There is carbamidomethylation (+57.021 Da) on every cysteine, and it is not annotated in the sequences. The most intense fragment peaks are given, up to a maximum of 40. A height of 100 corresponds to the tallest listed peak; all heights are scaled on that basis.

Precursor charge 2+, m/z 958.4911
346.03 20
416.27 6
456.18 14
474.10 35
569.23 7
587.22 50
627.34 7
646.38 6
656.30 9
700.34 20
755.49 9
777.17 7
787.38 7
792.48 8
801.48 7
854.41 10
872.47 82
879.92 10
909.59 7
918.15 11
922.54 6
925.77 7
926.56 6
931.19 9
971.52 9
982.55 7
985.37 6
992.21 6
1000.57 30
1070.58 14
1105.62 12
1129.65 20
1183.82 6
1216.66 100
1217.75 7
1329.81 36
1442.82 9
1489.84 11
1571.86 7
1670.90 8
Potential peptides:
* [Formyl]-EGMQLISEKPETEAVVK [highly likely, 90%]
Modified residues: formylation on the N-terminus
Elemental formula: C82H138N20O30S
Calculated monoisotopic mass: 1914.9608 Da
Share of listed intensity explained: 77%
Residues whose order the peaks leave open: G2-M3, P10-E11, T12-E13, V16-K17
Peak labels: 346.03: b3, 416.27: y4, 456.18: b4-H2O, 474.10: b4, 569.23: b5-H2O, 587.22: b5, 646.38: y6, 656.30: y12-H2O 2+, 700.34: b6, 787.38: b7, 854.41: y8-H2O, 872.47: y8, 879.92: y16 2+, 982.55: y9-H2O, 1000.57: y9, 1129.65: y10, 1216.66: y11, 1217.75: y11 isotope, 1329.81: y12, 1442.82: y13, 1571.86: b14, 1670.90: b15

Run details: The study covers Mus musculus and Rattus norvegicus. The sample: material: brain membrane fraction; treatment: control IgG affinity purification; method: Orbitrap Elite, CID top10. Digest: trypsin. The spectra were recorded with CID fragmentation. MS2 resolution: low (0.5 m/z tolerance).